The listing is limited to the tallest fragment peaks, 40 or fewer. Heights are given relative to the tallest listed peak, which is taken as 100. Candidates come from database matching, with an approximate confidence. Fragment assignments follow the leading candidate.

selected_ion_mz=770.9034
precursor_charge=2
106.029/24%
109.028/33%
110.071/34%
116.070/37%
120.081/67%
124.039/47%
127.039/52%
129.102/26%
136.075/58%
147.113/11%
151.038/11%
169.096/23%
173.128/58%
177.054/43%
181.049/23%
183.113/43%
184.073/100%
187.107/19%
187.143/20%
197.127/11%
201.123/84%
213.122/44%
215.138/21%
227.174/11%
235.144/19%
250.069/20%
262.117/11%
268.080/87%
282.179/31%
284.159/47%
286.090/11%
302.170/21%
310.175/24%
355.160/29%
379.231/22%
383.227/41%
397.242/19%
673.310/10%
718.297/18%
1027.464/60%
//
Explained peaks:
147.113 y1 +K
310.175 y2 +Y
673.310 y5 +SFE
1027.464 y9
201.123 b2 +VT
129.102 y1-H2O
183.113 b2-H2O
282.179 b3-H2O
383.227 b4-H2O
173.128 a2
284.159 int(TVT-H2O)
302.170 int(TVT)
355.160 int(PAGE)
120.081 imm(F)
136.075 imm(Y)
Shortlist: {"VTVTLPAGESFEYK": "85%"}
Elemental formula: C71H109N15O23; Calculated monoisotopic mass: 1539.7821 Da; Precursor error: +6.6 ppm; Explained intensity: 44%; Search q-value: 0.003

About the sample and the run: Sample source (organism): Aspergillus niger. Colony section proteins digested with trypsin; peptides analysed by LC-MS/MS on a Q Exactive. The sample: extract: tryptic peptides. Protein cleavage by trypsin. Acquisition instrument: Q Exactive.